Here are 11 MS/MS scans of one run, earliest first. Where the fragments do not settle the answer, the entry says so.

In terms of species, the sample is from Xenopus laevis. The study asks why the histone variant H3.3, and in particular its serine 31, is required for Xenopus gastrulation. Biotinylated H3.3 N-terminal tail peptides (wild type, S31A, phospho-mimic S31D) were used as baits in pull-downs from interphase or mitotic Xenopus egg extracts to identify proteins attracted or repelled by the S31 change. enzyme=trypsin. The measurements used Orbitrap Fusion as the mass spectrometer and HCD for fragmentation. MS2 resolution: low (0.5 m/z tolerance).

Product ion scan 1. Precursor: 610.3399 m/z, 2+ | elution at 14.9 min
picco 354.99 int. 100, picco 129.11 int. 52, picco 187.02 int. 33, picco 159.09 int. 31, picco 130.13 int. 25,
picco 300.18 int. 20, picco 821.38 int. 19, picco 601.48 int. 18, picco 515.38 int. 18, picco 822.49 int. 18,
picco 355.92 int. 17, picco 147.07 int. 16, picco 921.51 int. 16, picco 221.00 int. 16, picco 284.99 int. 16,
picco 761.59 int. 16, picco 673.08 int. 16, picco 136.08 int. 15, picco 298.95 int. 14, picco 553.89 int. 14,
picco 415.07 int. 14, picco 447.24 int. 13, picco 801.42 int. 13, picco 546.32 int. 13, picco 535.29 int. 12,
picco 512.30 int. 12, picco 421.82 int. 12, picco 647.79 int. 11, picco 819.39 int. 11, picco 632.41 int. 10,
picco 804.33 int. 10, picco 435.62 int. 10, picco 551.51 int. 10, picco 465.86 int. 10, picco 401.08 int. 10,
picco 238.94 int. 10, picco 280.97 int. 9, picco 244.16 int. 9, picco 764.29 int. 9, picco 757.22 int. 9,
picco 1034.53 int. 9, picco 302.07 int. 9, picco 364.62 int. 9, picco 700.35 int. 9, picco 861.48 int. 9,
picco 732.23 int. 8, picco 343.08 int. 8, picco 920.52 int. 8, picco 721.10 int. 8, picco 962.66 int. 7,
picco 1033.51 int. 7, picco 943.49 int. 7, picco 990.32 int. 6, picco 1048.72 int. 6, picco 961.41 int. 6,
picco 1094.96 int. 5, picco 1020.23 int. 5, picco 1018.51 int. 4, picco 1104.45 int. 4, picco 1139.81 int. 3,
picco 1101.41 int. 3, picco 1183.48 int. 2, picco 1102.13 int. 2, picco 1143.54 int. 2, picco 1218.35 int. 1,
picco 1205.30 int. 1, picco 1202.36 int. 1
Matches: no confident match
Neutral mass: 1218.665 Da

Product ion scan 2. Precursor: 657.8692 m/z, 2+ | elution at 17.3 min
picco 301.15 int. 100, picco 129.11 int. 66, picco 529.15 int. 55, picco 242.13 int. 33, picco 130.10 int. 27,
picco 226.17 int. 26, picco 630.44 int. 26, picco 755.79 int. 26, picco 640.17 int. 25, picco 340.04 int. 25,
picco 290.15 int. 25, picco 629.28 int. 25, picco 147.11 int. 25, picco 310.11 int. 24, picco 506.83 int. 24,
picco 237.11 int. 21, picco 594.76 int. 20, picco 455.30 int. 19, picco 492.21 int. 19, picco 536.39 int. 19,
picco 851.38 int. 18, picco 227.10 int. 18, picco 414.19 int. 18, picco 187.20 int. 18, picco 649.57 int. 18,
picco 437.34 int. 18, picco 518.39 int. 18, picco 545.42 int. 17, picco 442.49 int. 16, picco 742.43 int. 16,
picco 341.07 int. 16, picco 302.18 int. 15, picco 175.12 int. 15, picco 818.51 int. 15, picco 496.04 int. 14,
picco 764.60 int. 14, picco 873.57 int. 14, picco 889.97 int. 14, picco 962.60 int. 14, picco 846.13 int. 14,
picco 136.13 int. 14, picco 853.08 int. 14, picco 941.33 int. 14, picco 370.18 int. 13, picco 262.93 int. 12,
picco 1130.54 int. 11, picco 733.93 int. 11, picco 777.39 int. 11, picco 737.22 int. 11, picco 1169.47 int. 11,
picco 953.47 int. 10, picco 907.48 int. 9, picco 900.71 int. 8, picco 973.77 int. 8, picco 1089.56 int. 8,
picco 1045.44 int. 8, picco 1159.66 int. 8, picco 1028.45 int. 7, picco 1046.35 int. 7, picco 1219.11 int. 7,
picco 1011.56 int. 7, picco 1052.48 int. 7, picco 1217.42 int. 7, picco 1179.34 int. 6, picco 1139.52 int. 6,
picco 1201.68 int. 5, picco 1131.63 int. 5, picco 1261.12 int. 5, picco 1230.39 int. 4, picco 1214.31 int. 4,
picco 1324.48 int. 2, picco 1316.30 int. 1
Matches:
* LINTSYLSIYK: likely, 80%
Neutral mass: 1313.724 Da
Peak assignments:
129.11 y(1)-H2O
136.13 immonium Y
147.11 y(1)
310.11 y(2)
414.19 a(4)
437.34 y(7)++
492.21 y(4)-H2O
529.15 b(5)
873.57 y(7)
1201.68 y(10)

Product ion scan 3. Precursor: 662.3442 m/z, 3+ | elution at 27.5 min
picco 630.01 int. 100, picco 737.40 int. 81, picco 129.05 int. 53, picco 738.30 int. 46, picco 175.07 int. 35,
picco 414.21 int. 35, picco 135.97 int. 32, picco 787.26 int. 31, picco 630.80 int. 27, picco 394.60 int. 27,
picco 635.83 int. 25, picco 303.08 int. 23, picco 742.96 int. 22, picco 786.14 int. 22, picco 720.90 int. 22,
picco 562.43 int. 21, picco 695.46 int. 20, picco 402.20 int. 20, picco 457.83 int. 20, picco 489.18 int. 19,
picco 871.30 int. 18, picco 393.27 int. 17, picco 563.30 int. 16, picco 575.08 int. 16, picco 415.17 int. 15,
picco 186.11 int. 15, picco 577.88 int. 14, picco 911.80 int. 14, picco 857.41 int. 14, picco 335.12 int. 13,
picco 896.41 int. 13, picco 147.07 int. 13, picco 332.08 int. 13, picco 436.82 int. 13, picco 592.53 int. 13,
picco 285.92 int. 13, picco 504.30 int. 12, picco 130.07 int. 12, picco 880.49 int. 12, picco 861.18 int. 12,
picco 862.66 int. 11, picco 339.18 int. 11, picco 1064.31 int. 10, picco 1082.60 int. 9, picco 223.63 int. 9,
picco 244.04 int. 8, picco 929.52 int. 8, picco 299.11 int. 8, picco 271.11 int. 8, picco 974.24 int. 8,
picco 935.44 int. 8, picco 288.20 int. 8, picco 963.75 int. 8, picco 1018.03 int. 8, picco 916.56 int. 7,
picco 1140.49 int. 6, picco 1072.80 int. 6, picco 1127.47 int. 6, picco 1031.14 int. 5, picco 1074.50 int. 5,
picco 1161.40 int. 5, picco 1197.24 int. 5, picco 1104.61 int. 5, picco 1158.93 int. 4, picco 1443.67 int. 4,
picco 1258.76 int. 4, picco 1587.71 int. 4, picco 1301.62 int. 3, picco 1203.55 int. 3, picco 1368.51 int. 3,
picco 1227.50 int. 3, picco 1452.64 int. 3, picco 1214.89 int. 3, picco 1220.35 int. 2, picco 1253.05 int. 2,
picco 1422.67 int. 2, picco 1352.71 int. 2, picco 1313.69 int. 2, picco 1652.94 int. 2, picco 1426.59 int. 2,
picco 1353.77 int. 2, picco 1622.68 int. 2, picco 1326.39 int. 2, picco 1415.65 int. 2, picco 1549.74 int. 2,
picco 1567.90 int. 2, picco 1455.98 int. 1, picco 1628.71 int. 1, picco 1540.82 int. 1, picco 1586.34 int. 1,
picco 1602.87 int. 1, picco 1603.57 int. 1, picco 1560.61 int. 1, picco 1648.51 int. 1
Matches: unassigned
Neutral mass: 1984.011 Da

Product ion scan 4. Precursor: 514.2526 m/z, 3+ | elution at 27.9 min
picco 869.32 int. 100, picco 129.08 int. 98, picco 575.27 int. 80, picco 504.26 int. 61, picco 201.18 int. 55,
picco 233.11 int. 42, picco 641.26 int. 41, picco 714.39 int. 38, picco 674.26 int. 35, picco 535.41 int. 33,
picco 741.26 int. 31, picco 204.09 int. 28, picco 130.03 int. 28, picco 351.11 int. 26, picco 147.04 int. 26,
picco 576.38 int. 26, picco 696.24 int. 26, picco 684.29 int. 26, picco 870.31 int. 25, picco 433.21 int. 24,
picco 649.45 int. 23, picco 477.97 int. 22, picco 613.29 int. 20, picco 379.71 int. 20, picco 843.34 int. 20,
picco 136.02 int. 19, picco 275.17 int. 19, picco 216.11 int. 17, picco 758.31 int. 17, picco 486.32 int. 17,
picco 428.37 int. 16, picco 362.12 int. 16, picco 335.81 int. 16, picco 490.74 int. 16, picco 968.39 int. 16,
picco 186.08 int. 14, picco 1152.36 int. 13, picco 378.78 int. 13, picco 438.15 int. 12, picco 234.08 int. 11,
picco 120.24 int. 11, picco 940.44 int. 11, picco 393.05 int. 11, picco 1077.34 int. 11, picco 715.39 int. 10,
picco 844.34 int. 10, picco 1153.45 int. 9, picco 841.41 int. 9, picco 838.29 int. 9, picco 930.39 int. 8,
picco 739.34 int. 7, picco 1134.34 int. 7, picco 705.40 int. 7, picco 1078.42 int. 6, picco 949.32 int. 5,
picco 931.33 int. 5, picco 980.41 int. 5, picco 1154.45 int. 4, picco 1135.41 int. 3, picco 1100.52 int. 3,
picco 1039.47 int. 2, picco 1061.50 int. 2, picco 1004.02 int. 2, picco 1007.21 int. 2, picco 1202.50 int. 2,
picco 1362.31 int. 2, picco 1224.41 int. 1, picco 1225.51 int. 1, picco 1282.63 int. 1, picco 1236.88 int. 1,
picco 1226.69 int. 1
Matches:
* LFKGDHFSEEFGK: confident, 99%
Mods: none
Monoisotopic mass: 1539.7358 Da
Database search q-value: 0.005
Neutral mass: 1539.736 Da
Stretches of unproven order: G4-D5, S8-E9
Peak assignments:
129.08 y(1)-H2O
147.04 y(1)
186.08 y(2)-H2O
204.09 y(2)
233.11 a(2)
351.11 y(3)
490.74 y(8)++
641.26 y(11)++
696.24 y(6)
705.40 y(12)-H2O++
714.39 y(12)++
843.34 y(7)
844.34 y(7) isotope
980.41 y(8)
1061.50 b(9)
1134.34 y(10)-H2O
1152.36 y(10)
1153.45 y(10) isotope

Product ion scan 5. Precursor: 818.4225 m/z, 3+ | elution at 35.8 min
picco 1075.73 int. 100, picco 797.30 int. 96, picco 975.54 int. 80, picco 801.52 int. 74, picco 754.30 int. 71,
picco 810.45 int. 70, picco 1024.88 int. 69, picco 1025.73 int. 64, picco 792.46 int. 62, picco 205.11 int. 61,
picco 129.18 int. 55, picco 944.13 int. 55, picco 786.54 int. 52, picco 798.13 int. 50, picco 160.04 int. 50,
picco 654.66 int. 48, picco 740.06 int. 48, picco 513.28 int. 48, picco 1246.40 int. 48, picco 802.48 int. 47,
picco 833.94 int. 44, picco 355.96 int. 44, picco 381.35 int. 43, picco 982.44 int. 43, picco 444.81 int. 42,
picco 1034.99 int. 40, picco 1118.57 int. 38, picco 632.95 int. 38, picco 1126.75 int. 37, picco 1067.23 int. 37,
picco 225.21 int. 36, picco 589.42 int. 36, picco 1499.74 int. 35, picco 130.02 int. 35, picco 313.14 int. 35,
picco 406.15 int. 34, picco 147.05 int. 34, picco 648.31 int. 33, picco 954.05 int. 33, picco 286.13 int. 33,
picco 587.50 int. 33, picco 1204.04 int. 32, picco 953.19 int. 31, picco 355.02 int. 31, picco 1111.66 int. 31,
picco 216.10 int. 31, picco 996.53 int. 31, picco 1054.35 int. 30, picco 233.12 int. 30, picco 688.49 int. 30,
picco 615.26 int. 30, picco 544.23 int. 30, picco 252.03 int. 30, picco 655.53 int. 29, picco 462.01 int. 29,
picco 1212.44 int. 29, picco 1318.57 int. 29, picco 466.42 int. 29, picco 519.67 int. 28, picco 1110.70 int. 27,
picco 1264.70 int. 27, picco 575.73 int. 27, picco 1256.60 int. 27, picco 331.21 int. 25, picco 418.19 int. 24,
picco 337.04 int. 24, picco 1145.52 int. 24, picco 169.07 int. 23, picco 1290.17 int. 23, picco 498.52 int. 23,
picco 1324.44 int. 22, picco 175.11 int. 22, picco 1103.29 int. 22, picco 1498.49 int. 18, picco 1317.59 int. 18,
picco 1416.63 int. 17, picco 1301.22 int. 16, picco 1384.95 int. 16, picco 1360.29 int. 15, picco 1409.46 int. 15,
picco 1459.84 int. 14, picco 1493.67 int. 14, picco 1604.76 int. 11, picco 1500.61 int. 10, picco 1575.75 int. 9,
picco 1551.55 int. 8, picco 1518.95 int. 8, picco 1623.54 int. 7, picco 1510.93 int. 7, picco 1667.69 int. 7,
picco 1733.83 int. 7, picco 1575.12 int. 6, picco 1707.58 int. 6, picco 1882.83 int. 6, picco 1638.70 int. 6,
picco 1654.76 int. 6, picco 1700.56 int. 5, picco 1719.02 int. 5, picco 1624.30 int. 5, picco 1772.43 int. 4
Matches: unidentified
Neutral mass: 2452.246 Da

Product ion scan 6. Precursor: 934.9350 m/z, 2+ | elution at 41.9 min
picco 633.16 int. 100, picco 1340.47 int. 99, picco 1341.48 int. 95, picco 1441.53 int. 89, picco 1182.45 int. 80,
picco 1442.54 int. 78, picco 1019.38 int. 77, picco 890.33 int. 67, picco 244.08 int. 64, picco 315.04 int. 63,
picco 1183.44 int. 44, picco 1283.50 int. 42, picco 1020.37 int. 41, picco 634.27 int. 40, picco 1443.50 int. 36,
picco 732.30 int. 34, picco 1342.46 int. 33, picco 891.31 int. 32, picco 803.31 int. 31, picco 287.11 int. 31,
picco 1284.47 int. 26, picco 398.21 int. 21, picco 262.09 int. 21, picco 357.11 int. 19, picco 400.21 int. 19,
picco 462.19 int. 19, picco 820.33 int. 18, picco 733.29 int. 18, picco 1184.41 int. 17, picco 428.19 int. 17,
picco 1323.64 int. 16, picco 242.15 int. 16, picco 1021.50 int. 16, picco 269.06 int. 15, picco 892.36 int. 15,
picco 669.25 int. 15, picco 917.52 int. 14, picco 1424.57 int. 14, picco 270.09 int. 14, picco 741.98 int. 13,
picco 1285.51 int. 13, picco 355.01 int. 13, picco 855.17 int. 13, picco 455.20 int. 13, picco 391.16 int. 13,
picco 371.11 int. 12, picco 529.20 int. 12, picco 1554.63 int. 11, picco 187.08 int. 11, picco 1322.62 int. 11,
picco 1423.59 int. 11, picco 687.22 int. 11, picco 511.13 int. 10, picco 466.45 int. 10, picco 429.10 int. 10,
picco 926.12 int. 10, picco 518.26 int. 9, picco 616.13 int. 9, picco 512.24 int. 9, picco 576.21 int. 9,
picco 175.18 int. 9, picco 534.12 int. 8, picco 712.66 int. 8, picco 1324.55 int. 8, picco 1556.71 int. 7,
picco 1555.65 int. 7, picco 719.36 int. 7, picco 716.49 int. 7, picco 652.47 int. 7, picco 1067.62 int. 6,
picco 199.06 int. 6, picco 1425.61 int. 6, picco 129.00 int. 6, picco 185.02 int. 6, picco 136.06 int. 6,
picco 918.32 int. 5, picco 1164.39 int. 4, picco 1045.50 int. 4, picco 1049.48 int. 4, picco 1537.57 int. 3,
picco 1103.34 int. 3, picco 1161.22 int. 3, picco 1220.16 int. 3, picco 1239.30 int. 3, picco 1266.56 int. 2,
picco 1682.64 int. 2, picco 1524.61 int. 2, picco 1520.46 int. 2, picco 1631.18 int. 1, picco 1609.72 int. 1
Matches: unassigned
Neutral mass: 1867.855 Da

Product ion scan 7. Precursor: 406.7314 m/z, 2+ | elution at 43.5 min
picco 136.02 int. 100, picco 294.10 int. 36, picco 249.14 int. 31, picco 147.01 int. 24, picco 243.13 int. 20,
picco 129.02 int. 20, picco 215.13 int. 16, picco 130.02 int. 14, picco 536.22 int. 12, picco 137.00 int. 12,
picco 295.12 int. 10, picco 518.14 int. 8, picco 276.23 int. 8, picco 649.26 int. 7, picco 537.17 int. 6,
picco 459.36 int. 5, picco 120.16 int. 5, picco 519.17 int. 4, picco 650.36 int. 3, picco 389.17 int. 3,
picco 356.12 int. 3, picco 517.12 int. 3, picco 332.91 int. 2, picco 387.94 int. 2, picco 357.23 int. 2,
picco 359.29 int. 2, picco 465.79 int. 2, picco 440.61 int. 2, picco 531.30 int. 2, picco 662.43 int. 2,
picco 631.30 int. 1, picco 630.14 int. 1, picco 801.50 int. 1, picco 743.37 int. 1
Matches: none found
Neutral mass: 811.448 Da

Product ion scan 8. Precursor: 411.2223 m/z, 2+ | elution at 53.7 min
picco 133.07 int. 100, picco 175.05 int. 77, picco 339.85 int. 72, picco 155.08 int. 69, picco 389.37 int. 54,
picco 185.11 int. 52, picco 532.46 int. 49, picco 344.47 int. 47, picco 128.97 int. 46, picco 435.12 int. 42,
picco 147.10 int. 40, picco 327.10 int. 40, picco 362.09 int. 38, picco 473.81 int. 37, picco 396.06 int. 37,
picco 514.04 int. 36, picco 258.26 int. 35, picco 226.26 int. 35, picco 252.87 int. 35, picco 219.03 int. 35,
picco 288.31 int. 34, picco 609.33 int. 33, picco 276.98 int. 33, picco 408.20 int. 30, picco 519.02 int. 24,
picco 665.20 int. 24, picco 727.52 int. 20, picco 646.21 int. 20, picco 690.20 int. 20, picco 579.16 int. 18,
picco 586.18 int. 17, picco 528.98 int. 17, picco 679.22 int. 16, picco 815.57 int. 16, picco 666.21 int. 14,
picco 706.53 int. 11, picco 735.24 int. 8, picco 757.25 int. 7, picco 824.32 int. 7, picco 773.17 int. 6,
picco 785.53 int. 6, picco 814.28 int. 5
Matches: no peptide assigned
Neutral mass: 820.430 Da

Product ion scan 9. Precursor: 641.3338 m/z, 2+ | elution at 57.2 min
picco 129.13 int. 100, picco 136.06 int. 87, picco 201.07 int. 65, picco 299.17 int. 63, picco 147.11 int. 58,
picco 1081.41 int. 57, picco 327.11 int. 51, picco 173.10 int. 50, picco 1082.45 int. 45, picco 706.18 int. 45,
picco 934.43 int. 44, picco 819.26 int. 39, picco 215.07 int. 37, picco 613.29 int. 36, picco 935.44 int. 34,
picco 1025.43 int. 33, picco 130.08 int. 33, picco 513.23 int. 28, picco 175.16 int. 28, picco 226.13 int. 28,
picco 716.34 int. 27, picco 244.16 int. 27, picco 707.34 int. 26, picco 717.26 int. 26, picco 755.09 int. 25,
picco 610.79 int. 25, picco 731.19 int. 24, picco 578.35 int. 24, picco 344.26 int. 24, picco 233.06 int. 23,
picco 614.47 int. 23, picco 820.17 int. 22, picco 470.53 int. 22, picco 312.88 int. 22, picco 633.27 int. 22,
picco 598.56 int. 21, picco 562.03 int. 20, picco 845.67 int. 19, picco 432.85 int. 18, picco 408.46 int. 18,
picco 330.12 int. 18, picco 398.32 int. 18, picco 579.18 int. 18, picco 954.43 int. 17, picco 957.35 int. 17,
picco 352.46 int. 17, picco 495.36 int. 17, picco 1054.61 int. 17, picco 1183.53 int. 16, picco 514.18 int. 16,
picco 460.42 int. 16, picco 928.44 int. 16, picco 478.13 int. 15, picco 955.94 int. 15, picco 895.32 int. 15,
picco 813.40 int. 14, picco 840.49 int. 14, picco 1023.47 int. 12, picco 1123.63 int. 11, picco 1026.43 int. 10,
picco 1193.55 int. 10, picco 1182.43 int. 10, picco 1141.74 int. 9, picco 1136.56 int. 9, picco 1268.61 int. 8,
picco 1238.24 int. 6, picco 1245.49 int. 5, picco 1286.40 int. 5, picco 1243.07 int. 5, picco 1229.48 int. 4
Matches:
* VTFDLQQQFR: confident, 98%
Mods: none
Monoisotopic mass: 1280.6513 Da
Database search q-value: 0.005
Neutral mass: 1280.653 Da
Stretches of unproven order: Q7-F9
Peak assignments:
173.10 a(2)
175.16 y(1)
201.07 b(2)
330.12 b(3)-H2O
578.35 y(4)
706.18 y(5)
707.34 y(5) isotope
819.26 y(6)
820.17 y(6) isotope
934.43 y(7)
1081.41 y(8)
1082.45 y(8) isotope
1182.43 y(9)

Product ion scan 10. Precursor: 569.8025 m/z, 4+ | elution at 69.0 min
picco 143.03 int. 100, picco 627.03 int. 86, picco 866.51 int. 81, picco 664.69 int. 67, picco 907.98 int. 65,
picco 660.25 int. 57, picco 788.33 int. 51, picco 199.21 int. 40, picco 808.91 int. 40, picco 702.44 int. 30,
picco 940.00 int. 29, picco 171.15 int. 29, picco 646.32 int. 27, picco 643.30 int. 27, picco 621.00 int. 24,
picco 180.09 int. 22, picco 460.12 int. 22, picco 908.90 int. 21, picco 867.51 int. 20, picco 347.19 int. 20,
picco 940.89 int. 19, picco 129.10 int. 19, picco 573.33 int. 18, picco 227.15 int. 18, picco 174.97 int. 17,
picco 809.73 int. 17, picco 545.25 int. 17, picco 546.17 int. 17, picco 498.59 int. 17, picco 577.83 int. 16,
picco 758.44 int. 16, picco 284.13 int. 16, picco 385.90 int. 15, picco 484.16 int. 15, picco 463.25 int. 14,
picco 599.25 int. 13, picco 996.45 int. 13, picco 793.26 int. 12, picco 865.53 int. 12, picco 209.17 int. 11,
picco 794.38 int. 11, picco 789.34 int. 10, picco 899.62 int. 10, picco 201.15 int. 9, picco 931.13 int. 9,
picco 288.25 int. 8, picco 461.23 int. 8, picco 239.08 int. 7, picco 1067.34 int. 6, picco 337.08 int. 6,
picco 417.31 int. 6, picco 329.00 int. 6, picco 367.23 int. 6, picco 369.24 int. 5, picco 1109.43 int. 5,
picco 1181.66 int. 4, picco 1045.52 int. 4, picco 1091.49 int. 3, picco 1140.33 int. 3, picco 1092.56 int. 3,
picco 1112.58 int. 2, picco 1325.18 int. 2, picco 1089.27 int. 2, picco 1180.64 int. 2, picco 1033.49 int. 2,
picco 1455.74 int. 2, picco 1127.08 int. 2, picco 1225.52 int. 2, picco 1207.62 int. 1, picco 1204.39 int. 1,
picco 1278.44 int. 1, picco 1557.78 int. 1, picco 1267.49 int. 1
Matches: no peptide assigned
Neutral mass: 2275.181 Da

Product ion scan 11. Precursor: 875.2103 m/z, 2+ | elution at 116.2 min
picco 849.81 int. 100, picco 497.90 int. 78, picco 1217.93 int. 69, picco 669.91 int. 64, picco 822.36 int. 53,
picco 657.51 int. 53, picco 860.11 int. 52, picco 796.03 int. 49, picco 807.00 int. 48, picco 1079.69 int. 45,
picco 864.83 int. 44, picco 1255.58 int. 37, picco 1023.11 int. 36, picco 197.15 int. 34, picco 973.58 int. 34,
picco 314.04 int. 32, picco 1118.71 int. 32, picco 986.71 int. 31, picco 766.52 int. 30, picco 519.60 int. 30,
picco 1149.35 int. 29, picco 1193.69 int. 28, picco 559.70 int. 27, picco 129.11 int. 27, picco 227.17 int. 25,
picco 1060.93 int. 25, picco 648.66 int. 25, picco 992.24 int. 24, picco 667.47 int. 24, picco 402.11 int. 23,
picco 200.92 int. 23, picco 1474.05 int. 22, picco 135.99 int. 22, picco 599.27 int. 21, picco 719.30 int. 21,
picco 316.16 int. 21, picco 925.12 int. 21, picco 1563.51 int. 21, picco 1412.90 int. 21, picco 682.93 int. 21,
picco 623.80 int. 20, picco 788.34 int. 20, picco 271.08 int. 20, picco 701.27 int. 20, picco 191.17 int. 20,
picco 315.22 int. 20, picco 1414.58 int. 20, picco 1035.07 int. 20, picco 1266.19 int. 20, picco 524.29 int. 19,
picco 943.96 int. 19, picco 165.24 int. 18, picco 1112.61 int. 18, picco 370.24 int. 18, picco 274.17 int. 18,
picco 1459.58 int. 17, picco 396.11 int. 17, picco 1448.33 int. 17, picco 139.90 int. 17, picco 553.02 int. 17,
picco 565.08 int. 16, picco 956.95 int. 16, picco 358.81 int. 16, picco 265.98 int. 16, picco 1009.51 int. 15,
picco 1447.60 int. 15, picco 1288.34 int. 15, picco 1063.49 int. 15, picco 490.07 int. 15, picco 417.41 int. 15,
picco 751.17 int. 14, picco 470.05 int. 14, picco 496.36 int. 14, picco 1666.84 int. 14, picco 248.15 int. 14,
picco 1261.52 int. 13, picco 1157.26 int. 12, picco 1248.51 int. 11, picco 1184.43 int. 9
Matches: unidentified
Neutral mass: 1748.406 Da